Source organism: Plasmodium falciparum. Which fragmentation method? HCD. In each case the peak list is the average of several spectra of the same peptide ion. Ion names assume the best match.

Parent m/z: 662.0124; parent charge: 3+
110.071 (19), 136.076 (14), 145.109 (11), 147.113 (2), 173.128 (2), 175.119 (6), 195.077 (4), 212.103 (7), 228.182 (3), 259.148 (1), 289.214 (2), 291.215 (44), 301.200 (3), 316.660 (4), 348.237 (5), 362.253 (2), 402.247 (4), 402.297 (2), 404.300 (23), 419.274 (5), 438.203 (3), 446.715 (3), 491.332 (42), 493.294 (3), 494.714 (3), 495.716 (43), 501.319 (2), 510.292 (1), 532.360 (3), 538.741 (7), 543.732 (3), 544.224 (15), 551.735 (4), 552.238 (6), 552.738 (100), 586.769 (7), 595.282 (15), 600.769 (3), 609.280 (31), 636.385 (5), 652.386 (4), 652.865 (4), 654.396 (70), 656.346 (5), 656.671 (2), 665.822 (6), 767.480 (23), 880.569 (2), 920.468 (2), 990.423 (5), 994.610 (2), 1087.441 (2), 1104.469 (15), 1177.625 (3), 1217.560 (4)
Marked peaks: [(291.22, "y1"), (404.30, "y2"), (491.33, "y3"), (654.40, "y4"), (767.48, "y5"), (880.57, "y6"), (994.61, "y7"), (259.15, "b3 2+"), (316.66, "b4 2+"), (438.20, "b6 2+"), (990.42, "b7"), (495.72, "b7 2+"), (1104.47, "b8"), (552.74, "b8 2+"), (1217.56, "b9"), (609.28, "b9 2+"), (665.82, "b10 2+"), (636.39, "y4-H2O"), (1087.44, "b8-NH3"), (543.73, "b8-H2O 2+"), (544.22, "b8-NH3 2+"), (600.77, "b9-NH3 2+"), (136.08, "Imm-Y"), (145.11, "cleaved tag")]
Proposed peptide: (+144.10)-TDRDENDNIIYSLK(+144.10) [0.99]
Calculated mass: 1983.0153 Da; Explained intensity: 77%; Bonds covered: 10 of 13